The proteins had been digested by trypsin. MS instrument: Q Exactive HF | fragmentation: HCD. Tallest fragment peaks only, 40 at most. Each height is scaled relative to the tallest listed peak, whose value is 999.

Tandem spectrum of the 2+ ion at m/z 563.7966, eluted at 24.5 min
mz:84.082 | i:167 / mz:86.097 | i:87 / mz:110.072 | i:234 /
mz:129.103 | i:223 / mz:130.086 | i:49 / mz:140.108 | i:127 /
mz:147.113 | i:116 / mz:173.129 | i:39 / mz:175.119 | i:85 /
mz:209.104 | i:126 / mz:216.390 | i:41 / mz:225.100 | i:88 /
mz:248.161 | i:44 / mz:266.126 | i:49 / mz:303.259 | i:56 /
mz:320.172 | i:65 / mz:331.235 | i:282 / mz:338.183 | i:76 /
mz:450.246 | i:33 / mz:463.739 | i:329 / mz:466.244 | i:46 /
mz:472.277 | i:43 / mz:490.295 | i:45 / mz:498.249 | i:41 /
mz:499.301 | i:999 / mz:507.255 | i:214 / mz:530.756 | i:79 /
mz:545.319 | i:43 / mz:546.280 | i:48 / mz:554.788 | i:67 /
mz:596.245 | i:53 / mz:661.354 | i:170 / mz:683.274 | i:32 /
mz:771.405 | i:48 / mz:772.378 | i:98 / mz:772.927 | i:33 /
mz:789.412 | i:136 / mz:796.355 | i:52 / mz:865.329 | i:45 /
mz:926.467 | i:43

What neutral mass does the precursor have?
1125.579 Da, obtained as 2 × (m/z − 1.00728).

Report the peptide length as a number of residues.
It has 9 residues.

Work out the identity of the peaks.
147.113,y1 +K
331.235,y2 +K(prop)
661.354,y5 +SQD
789.412,y6 +Q
926.467,y7 +H
463.739,y7^2
507.255,y8^2 +S
338.183,b3 +ISH
466.244,b4 +Q
796.355,b7 +SQD
129.103,y1-18
130.086,y1-17
771.405,y6-18
772.378,y6-17
498.249,y8-18^2
320.172,b3-18
173.129,a2
554.788,parent-18^2
225.100,internal SH
266.126,internal HQ
84.082,immonium K-17
86.097,immonium L/I
110.072,immonium H

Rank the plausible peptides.
ISHQSQDK(prop)K - strong, 90%

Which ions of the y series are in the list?
y1, y2, y5, y6, y7 and y8.

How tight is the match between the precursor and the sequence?
The theoretical m/z is 563.7962, which gives an error of +0.7 ppm.